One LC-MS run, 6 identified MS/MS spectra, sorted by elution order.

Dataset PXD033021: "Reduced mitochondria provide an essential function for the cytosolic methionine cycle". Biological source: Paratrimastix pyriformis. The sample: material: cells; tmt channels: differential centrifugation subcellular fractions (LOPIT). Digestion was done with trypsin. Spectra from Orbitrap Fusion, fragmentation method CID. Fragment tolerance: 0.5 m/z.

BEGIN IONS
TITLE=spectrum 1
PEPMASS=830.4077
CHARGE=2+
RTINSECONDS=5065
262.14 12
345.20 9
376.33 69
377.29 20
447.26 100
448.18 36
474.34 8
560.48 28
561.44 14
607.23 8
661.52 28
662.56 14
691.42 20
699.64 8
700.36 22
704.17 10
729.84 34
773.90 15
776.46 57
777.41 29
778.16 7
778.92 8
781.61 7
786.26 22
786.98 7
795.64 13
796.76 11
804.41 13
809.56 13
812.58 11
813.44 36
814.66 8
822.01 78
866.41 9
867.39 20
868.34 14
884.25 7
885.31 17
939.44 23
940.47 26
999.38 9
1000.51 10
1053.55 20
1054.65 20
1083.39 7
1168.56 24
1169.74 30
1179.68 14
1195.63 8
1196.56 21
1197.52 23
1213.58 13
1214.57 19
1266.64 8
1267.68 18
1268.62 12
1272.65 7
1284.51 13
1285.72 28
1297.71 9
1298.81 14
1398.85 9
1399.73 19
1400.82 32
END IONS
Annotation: 376.33 = y1 +K(tmt) | 447.26 = y2 +A | 560.48 = y3 +L | 661.52 = y4 +T | 776.46 = y5 +D | 939.44 = y6 +Y | 1053.55 = y7 +N | 1168.56 = y8 +D | 1297.71 = y9 +E | 1398.85 = y10 +T | 262.14 = b2 +NF | 607.23 = b5 +TED | 884.25 = b7 +NY | 999.38 = b8 +D | 1213.58 = b10 +TL | 1284.51 = b11 +A | 345.20 = b3-H2O | 474.34 = b4-H2O | 704.17 = b6-NH3 | 866.41 = b7-H2O | 867.39 = b7-NH3 | 1083.39 = b9-NH3 | 1195.63 = b10-H2O | 1196.56 = b10-NH3 | 1266.64 = b11-H2O | 377.29 = y1 isotope | 448.18 = y2 isotope | 561.44 = y3 isotope | 662.56 = y4 isotope | 777.41 = y5 isotope | 868.34 = b7-NH3 isotope
Shortlist:
1. NFTEDNYDTLAK(tmt) (99%)
Modified residues: a TMT 6/10/11-plex tag on K12; Precursor neutral mass: 1658.801 Da

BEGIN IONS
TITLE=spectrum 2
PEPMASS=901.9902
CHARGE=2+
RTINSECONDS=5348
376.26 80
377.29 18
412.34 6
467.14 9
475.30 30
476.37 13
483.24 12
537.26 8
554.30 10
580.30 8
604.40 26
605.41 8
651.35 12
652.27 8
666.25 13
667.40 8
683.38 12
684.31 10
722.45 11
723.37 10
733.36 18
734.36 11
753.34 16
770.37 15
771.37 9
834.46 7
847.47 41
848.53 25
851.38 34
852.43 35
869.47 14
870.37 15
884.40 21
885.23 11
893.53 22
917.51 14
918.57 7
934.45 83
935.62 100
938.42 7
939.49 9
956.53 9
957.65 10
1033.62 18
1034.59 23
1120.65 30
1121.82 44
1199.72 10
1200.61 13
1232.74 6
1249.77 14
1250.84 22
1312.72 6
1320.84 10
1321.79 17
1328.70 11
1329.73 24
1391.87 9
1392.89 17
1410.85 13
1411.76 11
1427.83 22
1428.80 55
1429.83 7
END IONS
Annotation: 376.26 = y1 +K(tmt) | 475.30 = y2 +V | 604.40 = y3 +E | 733.36 = y4 +E | 847.47 = y5 +N | 934.45 = y6 +S | 1033.62 = y7 +V | 1120.65 = y8 +S | 1249.77 = y9 +E | 1391.87 = y11 +AA | 412.34 = b4 | 483.24 = b5 +A | 554.30 = b6 +A | 683.38 = b7 +E | 770.37 = b8 +S | 869.47 = b9 +V | 956.53 = b10 +S | 1199.72 = b12 +NE | 1328.70 = b13 +E | 1427.83 = b14 +V | 917.51 = y6-NH3 | 1232.74 = y9-NH3 | 537.26 = b6-NH3 | 666.25 = b7-NH3 | 753.34 = b8-NH3 | 851.38 = b9-H2O | 852.43 = b9-NH3 | 938.42 = b10-H2O | 939.49 = b10-NH3 | 377.29 = y1 isotope | 476.37 = y2 isotope | 605.41 = y3 isotope | 734.36 = y4 isotope | 771.37 = b8 isotope | 848.53 = y5 isotope | 918.57 = y6-NH3 isotope
Shortlist:
1. NALLAAESVSNEEVK(tmt) (99%)
Modified residues: a TMT 6/10/11-plex tag on K15; Precursor neutral mass: 1801.966 Da

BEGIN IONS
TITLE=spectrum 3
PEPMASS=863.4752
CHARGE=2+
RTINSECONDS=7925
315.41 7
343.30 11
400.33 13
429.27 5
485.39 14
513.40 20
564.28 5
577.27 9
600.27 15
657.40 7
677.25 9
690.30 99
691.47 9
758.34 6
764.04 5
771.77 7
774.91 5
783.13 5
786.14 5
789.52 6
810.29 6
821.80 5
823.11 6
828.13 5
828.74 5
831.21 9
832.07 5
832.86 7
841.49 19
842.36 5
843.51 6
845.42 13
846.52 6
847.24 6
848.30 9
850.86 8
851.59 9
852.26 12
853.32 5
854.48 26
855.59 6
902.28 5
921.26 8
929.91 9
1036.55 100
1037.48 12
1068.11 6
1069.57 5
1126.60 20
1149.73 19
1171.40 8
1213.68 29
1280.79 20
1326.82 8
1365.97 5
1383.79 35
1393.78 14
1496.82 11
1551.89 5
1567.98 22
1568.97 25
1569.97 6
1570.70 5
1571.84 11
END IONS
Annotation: 577.27 = y5 | 690.30 = y6 +L | 1069.57 = y9 +TYD | 1126.60 = y10 +G | 1213.68 = y11 +S | 1326.82 = y12 +L | 1383.79 = y13 +G | 343.30 = b1 +(tmt)-L | 400.33 = b2 +G | 513.40 = b3 +L | 657.40 = b5 +SG | 1036.55 = b8 +TYD | 1149.73 = b9 +L | 1280.79 = b10 +M | 1393.78 = b11 +L | 1551.89 = b13 +GT | 429.27 = y4-NH3 | 485.39 = a3 | 854.48 = precursor-H2O++ | 691.47 = y6 isotope | 1037.48 = b8 isotope
Shortlist:
1. (tmt)-LGLSGTYDLMLGTR (99%)
Modified residues: a TMT 6/10/11-plex tag on the N-terminus; Precursor neutral mass: 1724.936 Da; Termini: one end was not made by the enzyme

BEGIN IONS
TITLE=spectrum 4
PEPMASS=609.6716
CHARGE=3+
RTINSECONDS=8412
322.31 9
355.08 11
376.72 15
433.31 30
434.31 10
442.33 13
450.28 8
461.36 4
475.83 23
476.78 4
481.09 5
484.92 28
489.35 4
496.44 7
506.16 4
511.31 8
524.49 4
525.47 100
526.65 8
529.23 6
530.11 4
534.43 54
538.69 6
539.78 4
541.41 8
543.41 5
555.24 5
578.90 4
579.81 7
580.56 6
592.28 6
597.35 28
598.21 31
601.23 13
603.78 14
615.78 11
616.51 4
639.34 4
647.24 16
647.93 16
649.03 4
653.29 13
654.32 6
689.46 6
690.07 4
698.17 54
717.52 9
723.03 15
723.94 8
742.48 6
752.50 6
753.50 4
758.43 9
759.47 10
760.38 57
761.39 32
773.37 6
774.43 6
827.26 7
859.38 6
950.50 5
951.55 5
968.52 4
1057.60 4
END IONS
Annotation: 322.31 = y2 +FR | 450.28 = y3 +Q | 597.35 = y4 +F | 760.38 = y5 +Y | 859.38 = y6 +V | 442.33 = b2 +(tmt)-VI | 653.29 = b4 +PN | 752.50 = b5 +V | 376.72 = b5++ | 968.52 = b7 +DT | 484.92 = b7++ | 534.43 = b8++ +V | 615.78 = b9++ +Y | 689.46 = b10++ +F | 475.83 = b7-H2O++ | 525.47 = b8-H2O++ | 511.31 = a3 | 603.78 = precursor-H2O+++ | 654.32 = b4 isotope | 761.39 = y5 isotope
Shortlist:
1. (tmt)-VIPNVDTVYFQFR (99%)
Modified residues: a TMT 6/10/11-plex tag on the N-terminus; Precursor neutral mass: 1825.993 Da; Termini: one end was not made by the enzyme

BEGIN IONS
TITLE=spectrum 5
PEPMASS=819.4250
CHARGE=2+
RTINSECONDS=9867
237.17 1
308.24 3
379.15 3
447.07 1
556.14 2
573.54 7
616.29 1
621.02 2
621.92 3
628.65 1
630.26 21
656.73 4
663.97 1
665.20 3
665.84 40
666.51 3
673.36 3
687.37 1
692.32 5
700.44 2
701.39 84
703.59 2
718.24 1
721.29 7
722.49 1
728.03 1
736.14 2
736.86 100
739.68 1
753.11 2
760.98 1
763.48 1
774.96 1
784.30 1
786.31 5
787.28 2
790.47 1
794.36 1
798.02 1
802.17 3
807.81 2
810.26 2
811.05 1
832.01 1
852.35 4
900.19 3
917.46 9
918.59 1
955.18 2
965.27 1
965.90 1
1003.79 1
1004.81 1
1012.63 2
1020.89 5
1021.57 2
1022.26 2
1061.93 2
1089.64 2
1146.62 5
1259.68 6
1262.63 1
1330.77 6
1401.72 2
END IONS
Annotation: 308.24 = y3 +AAF | 379.15 = y4 +A | 721.29 = y8 | 852.35 = y9 +M | 673.36 = b4 | 786.31 = b5 +L | 917.46 = b6 +M | 1146.62 = b9 +GDG | 1259.68 = b10 +L | 1330.77 = b11 +A | 1401.72 = b12 +A | 722.49 = y8 isotope | 787.28 = b5 isotope | 918.59 = b6 isotope
Shortlist:
1. (tmt)-ESLNLMGDGLAAAF (90%)
Modified residues: a TMT 6/10/11-plex tag on the N-terminus; Precursor neutral mass: 1636.835 Da; Termini: one end was not made by the enzyme

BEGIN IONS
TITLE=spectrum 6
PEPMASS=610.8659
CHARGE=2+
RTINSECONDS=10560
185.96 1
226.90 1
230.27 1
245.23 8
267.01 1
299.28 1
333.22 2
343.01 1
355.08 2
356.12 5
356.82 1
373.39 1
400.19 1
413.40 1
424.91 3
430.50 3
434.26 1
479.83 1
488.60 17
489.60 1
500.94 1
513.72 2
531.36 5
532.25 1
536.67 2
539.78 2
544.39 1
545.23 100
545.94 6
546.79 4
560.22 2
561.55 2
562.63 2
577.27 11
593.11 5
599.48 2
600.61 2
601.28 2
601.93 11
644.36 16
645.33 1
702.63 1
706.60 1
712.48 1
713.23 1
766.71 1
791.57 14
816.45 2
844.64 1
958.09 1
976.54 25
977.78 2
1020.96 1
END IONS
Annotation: 245.23 = y2 +IL | 430.50 = y4 +GQ | 577.27 = y5 +F | 531.36 = b3 +(tmt)-FGP | 644.36 = b4 +I | 791.57 = b5 +F | 976.54 = b7 +GQ | 355.08 = y3-H2O | 356.12 = y3-NH3 | 560.22 = y5-NH3 | 601.93 = precursor-H2O++ | 532.25 = b3 isotope | 645.33 = b4 isotope
Shortlist:
1. (tmt)-FGPIFGQIL (99%)
Modified residues: a TMT 6/10/11-plex tag on the N-terminus; Precursor neutral mass: 1219.717 Da; Termini: one end was not made by the enzyme